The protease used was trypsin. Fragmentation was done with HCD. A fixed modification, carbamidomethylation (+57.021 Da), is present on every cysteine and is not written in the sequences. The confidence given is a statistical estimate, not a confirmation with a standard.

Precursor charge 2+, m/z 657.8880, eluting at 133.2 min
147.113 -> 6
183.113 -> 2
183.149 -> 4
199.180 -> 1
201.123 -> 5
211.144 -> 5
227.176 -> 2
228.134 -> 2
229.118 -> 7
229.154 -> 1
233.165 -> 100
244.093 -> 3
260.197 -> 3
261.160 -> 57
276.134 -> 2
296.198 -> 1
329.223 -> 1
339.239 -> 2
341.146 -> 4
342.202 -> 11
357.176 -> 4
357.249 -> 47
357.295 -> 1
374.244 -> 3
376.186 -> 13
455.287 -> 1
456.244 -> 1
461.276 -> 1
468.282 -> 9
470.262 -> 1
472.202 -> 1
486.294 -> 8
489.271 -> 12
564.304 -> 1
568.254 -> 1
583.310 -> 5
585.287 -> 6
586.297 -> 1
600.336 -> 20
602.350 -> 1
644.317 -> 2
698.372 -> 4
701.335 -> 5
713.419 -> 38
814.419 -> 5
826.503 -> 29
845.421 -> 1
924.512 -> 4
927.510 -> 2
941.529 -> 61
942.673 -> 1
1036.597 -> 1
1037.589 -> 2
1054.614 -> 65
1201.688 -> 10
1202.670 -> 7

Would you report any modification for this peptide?
Negative.

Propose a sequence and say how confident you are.
LFLDILNEPLK (0.85); or LFLDLLNEPLK (0.10)
Mass alone cannot separate the I and L versions.

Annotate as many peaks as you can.
233.165 -> a2, 1054.614 -> y9, 941.529 -> y8, 261.160 -> b2, 357.249 -> y3, 713.419 -> y6, 826.503 -> y7, 600.336 -> y5, 376.186 -> int FLD, 489.271 -> b4, 342.202 -> int LDI, 1201.688 -> y10, 468.282 -> y4-H2O, 486.294 -> y4, 229.118 -> int LD, 147.113 -> y1, 201.123 -> int LD-CO, 583.310 -> y5-NH3, 211.144 -> int PL, 357.176 -> int LNE, 183.149 -> int PL-CO, 924.512 -> y8-NH3, 341.146 -> int NEP, 260.197 -> y2, 244.093 -> int NE, 374.244 -> b3, 339.239 -> y3-H2O, 1037.589 -> y9-NH3, 228.134 -> int LN, 227.176 -> int IL, 1036.597 -> y9-H2O, 199.180 -> int IL-CO, 456.244 -> int DILN, 455.287 -> int LDIL, 602.350 -> b5, 461.276 -> a4, 470.262 -> int ILNE

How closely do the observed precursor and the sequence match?
m/z calculated: 657.8870. Resulting error: +1.5 ppm.

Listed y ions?
y1, y2, y3, y4, y5, y6, y7, y8, y9 and y10.